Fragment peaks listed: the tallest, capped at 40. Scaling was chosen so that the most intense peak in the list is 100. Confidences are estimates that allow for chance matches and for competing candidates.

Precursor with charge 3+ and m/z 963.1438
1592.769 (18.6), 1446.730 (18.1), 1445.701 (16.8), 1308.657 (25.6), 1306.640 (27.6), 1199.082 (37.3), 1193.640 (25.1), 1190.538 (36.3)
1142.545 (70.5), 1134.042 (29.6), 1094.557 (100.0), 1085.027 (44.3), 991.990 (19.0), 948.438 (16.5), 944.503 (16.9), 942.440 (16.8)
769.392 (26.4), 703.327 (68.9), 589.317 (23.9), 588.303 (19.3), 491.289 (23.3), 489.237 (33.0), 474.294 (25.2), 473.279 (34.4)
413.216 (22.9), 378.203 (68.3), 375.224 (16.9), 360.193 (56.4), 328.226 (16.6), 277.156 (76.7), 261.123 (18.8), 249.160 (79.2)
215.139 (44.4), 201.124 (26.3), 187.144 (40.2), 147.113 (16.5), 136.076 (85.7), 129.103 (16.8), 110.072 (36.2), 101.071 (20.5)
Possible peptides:
1. YLTLLN[+0.9840]GEVGSFFHDVPLDLNEHEK (99%)
Modifications: deamidation on N6
Molecular formula: C132H195N31O42
Calculated monoisotopic mass: 2886.4076 Da
Error: +0.7 ppm
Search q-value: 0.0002
Species: Saccharomyces cerevisiae
Measured neutral mass: 2886.410 Da
Annotated peaks: y1 147.113 | y3 413.216 | y6 769.392 | y9 1094.557 | y10 1193.640 | y11 1308.657 | y12 1445.701 | y13 1592.769 | y16 2+ 942.440 | y17 2+ 991.990 | y19 2+ 1085.027 | y20 2+ 1142.545 | y21 2+ 1199.082 | b2 277.156 | b3 378.203 | b4 491.289 | b23 2+ 1306.640 | y1-H2O 129.103 | y10-H2O 2+ 588.303 | y20-NH3 2+ 1134.042 | y21-NH3 2+ 1190.538 | b3-H2O 360.193 | b4-H2O 473.279 | a2 249.160 | internal LT-CO 187.144 | internal LT 215.139 | internal LTL 328.226 | immonium H 110.072 | immonium Y 136.076

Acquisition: Source species: Saccharomyces cerevisiae. Enzymatic digestion was performed using trypsin. Fragmented using HCD.